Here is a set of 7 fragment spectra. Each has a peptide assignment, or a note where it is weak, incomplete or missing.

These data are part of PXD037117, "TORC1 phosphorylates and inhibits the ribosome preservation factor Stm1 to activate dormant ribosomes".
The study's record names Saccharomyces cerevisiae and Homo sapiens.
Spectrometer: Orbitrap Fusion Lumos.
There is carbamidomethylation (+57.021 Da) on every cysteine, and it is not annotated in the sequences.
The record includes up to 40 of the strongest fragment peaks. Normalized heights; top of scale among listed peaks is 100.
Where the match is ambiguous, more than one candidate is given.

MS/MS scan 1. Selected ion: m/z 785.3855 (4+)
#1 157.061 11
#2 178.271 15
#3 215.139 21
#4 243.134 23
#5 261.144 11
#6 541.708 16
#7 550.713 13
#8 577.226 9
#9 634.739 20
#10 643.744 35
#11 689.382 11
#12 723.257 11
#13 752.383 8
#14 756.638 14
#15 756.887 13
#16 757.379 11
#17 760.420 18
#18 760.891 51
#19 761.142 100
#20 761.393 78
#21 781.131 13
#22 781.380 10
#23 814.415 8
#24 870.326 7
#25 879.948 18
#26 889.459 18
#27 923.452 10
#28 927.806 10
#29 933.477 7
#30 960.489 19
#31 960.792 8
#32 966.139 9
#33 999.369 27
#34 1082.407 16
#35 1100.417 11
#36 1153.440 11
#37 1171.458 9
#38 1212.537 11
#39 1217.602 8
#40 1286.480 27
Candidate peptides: none found

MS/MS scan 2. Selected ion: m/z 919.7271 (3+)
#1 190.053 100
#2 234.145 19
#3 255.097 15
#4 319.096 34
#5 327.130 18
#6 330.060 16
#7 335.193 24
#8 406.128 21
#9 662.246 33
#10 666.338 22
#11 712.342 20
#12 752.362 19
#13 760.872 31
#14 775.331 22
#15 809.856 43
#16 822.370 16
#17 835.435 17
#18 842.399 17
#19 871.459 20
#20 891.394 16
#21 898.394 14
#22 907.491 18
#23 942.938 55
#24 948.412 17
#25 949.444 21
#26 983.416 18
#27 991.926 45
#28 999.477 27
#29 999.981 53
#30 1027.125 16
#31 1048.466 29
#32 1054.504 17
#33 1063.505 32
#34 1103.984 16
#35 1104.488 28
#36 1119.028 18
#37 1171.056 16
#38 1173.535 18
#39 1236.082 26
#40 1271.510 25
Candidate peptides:
- (ac)-M(ox)ESQQLSNYPHISHGS(ph)ACASVTSK (confidence 80%)
- (ac)-M(ox)ESQQLSNYPHIS(ph)HGSACASVTSK (confidence 10%)
- (ac)-M(ox)ESQQLSNYPHISHGSACAS(ph)VTSK (confidence 5%)
Peak annotations for the leading candidate: [(190.05, "b1"), (942.94, "y18-H3PO4²⁺"), (999.98, "y19-H3PO4²⁺ M+1"), (991.93, "y18²⁺"), (809.86, "y15²⁺"), (319.10, "b2"), (662.25, "b5"), (1063.51, "y20-H3PO4²⁺"), (760.87, "y15-H3PO4²⁺"), (1048.47, "y19²⁺"), (1104.49, "y20-NH3²⁺ M+1"), (999.48, "y19-H3PO4²⁺"), (1271.51, "y12"), (335.19, "y3"), (775.33, "b6"), (949.44, "y10-H3PO4"), (406.13, "b3"), (712.34, "y14-H3PO4²⁺"), (234.15, "y2"), (752.36, "y7"), (983.42, "y18-NH3²⁺"), (1173.54, "y12-H3PO4"), (948.41, "y17²⁺"), (842.40, "y16-H3PO4²⁺"), (1171.06, "y22-H3PO4²⁺"), (891.39, "y16²⁺"), (1103.98, "y20-NH3²⁺"), (255.10, "b2-CH4SO"), (898.39, "p-CH4SO³⁺")]

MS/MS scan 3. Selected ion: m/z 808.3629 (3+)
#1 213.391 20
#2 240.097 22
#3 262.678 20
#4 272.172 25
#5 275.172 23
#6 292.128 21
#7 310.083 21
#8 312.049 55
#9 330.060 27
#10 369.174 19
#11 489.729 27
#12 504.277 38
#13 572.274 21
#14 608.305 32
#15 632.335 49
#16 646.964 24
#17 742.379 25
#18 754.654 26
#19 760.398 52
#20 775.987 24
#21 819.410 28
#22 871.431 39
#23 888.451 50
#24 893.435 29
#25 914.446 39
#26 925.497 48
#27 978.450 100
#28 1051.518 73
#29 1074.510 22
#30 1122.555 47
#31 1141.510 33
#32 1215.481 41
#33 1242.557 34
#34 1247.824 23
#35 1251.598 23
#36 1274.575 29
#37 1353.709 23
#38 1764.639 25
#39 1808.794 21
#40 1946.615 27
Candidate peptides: unassigned

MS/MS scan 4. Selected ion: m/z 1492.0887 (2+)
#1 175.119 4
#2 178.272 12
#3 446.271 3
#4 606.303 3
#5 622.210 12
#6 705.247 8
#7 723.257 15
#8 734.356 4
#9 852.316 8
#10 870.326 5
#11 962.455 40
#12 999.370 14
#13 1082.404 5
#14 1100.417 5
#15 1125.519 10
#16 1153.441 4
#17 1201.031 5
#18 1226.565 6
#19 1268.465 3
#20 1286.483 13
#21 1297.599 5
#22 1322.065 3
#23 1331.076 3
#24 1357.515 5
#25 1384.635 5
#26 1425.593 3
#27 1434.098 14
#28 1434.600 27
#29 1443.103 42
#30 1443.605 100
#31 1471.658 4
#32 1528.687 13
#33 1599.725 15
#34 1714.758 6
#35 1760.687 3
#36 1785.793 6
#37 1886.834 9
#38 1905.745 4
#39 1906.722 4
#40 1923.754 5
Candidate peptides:
- (ac)-S(ph)DEEHTFETADAGSSATYPMQCSALR (confidence 98%)
Modifications: acetylation on the N-terminus and phosphorylation on S1; Elemental formula: C119H180N33O51PS2; Error: -1.9 ppm; Share of listed intensity explained: 78%; Backbone bonds with an ion: 16 of 25
Peak annotations: [(1443.61, "p-H3PO4²⁺ M+1"), (1443.10, "p-H3PO4²⁺"), (962.46, "y8"), (723.26, "b6-H3PO4"), (1599.73, "y15"), (999.37, "b8-H3PO4"), (1528.69, "y14"), (1286.48, "b11-H3PO4"), (622.21, "b5-H3PO4"), (1125.52, "y9"), (1886.83, "y18"), (1714.76, "y16"), (1785.79, "y17"), (1226.57, "y10"), (1201.03, "y22²⁺"), (1100.42, "b9-H3PO4"), (870.33, "b7-H3PO4"), (1384.64, "y12"), (1297.60, "y11"), (1923.75, "b18-H3PO4"), (1357.52, "b12-H3PO4"), (175.12, "y1"), (734.36, "y6"), (1471.66, "y13"), (1760.69, "b17-H3PO4"), (606.30, "y5"), (446.27, "y4")]

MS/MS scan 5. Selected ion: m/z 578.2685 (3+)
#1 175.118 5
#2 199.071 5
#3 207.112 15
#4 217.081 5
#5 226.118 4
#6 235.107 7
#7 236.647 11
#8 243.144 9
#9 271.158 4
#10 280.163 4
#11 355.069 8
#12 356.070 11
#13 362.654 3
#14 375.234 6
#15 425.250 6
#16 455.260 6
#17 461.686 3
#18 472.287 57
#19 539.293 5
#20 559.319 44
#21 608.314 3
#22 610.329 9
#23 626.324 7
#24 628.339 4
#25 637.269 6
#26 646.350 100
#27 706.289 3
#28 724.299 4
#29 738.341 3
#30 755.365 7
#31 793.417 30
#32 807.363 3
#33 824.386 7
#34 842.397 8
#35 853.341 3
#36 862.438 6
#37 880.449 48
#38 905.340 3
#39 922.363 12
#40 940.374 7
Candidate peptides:
- NKS(ph)INSESFSSPSLR (confidence 99%)
Modifications: phosphorylation on S3; Elemental formula: C69H114N21O29P; Error: +0.4 ppm; Share of listed intensity explained: 90%; Backbone bonds with an ion: 10 of 14
Peak annotations: [(646.35, "y6"), (472.29, "y4"), (880.45, "y8"), (559.32, "y5"), (793.42, "y7"), (207.11, "internal SF-CO"), (922.36, "b8-H2O"), (236.65, "y4²⁺"), (243.14, "b2"), (842.40, "b8-H3PO4"), (940.37, "b8"), (626.32, "b6-H3PO4"), (755.37, "b7-H3PO4"), (235.11, "internal SF"), (425.25, "b4-H3PO4"), (455.26, "y4-NH3"), (375.23, "y3"), (637.27, "b5"), (862.44, "y8-H2O"), (175.12, "y1"), (199.07, "internal SE-H2O"), (217.08, "internal SE"), (539.29, "b5-H3PO4"), (628.34, "y6-H2O"), (226.12, "b2-NH3"), (724.30, "b6"), (271.16, "y5-H2O²⁺"), (280.16, "y5²⁺"), (853.34, "b7"), (362.65, "b6²⁺"), (706.29, "b6-H2O"), (461.69, "b8-H2O²⁺")]

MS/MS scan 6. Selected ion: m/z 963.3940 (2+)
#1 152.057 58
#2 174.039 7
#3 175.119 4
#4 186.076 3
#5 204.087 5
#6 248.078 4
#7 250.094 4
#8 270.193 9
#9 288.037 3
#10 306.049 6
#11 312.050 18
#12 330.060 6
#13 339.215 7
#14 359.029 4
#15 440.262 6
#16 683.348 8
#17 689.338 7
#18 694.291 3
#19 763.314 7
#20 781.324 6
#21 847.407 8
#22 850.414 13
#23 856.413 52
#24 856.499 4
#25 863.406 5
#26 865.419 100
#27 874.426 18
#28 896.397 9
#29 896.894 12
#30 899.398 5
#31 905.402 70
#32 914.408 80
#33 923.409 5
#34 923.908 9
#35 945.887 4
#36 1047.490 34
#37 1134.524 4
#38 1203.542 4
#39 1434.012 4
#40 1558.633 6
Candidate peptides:
- RLS(ph)TSS(ph)SPSSSPMSAQR (confidence 40%)
- RLS(ph)TS(ph)SSPSSSPMSAQR (confidence 15%)
- RLSTS(ph)S(ph)SPSSSPMSAQR (confidence 15%)
- RLST(ph)SS(ph)SPSSSPMSAQR (confidence 10%)
Peak annotations for the leading candidate: [(914.41, "p-H3PO4²⁺"), (1047.49, "y10"), (270.19, "b2"), (689.34, "y6"), (339.22, "b3-H3PO4"), (1558.63, "y15-H3PO4"), (440.26, "b4-H3PO4"), (781.32, "b7-H3PO4"), (863.41, "y8"), (175.12, "y1"), (1134.52, "y11"), (1203.54, "y12-H3PO4"), (694.29, "b6-H3PO4")]

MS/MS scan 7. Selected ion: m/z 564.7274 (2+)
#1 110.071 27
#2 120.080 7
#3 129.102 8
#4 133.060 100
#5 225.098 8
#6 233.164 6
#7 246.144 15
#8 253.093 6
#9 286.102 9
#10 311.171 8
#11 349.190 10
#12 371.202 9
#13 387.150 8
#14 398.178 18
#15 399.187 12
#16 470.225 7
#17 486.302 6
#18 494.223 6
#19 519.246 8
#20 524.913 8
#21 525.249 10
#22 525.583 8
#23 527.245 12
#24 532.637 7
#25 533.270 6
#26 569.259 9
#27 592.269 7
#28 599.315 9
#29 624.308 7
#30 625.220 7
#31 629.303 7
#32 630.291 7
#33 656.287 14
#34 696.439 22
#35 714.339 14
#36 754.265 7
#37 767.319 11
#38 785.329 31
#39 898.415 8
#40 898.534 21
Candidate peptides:
- S(ph)ESLQEEIN (confidence 65%)
- SES(ph)LQEEIN (confidence 35%)
Peak annotations for the leading candidate: [(133.06, "y1"), (785.33, "b7-H3PO4"), (246.14, "y2"), (656.29, "b6-H3PO4"), (399.19, "b4-H3PO4"), (527.25, "b5-H3PO4"), (286.10, "b3-H3PO4"), (898.42, "b8-H3PO4"), (387.15, "internal QEE"), (625.22, "b5"), (754.27, "b6")]